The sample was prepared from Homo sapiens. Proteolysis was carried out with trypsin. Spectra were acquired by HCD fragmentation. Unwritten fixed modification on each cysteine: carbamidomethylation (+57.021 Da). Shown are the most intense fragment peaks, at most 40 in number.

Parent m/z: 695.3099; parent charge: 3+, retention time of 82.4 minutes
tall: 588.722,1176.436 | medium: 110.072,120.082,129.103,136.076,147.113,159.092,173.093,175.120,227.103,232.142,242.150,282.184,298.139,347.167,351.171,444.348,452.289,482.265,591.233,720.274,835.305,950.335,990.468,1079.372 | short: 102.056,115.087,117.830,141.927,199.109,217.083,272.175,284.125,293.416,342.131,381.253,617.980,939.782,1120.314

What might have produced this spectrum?
EAPALVAAGGAPEDDEEDDGR
Posterior probability: 0.99
Other possibilities: none close

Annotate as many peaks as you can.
[(102.056, "a1"), (173.093, "a2"), (175.120, "y1"), (199.109, "PE-CO internal"), (227.103, "PE internal"), (232.142, "y2"), (242.150, "VAA internal"), (282.184, "PAL internal"), (298.139, "b3"), (342.131, "PED internal"), (347.167, "y3"), (351.171, "b4-H2O"), (381.253, "PALV internal"), (452.289, "PALVA internal"), (482.265, "b5"), (588.722, "y10^2"), (591.233, "y5"), (720.274, "y6"), (835.305, "y7"), (950.335, "y8"), (1079.372, "y9"), (1176.436, "y10")]